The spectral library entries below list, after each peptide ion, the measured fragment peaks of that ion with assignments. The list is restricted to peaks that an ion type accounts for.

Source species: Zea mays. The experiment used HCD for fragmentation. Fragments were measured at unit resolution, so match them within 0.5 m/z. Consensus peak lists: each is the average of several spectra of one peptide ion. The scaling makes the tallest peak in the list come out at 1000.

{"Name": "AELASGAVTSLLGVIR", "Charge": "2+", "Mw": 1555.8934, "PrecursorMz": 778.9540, "m_z": [158.2,175.2,201.3,288.2,387.3,427.3,428.3,444.4,557.5,670.5,757.5,758.5,858.6,859.6,957.7,958.7,1028.7,1029.7,1085.7,1086.7,1172.8,1173.8,1243.8,1244.8], "height": [90,269,93,223,141,618,140,500,246,179,442,97,853,265,679,227,319,100,650,246,1000,355,341,200], "ann": ["y1-NH3","y1","b2","y2","y3","y4-NH3","y4-NH3 M+1","y4","y5","y6","y7","y7 M+1","y8","y8 M+1","y9","y9 M+1","y10","y10 M+1","y11","y11 M+1","y12","y12 M+1","y13","y13 M+1"]}
Estimated confidence: 99%

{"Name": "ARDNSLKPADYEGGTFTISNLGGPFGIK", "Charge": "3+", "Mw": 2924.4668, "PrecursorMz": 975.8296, "m_z": [136.1,159.1,317.3,457.3,535.0,544.3,561.5,616.5,618.5,629.4,657.5,675.5,676.5,779.7,785.6,786.5,788.6,789.5,902.6,903.7,912.8,960.3,989.6,990.6,1068.7,1069.8,1084.7,1102.7,1203.7,1204.7,1350.8,1351.9,1565.9,1567.0], "height": [192,326,133,126,153,126,282,179,199,191,470,546,188,245,1000,411,361,177,208,301,160,130,781,450,187,212,129,280,379,313,242,171,195,179], "ann": ["Y immonium","y3(2+)","y3","b4","b10(2+)","b5","y5","b11(2+)","y6","a6","b6","y7","y7 M+1","b15-H2O(2+)","b7","b7 M+1","y8","y8 M+1","y9","b17-H2O(2+)","b17(2+)","b18-H2O(2+)","y10","y10 M+1","b10","b20(2+)","y11-H2O","y11","y12","y12 M+1","y13","y13 M+1","y16","y16 M+1"]}
Estimated confidence: 99%

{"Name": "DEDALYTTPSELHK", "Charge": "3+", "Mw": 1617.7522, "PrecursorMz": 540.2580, "m_z": [129.1,130.1,136.1,147.1,217.1,227.1,245.1,266.2,284.2,342.2,360.1,397.2,406.4,431.1,544.3,547.4,613.5,710.4,711.4,811.5,912.5,913.5,1075.6,1076.6], "height": [168,168,470,115,694,84,409,160,243,89,286,217,81,245,90,110,187,1000,341,288,328,131,154,123], "ann": ["y1-H2O","y1-NH3","Y immonium","y1","a2","b2-H2O","b2","y2-H2O","y2","b3-H2O","b3","y3","y7(2+)","b4","b5","b10(2+)","y5","y6","y6 M+1","y7","y8","y8 M+1","y9","y9 M+1"]}
Estimated confidence: 99%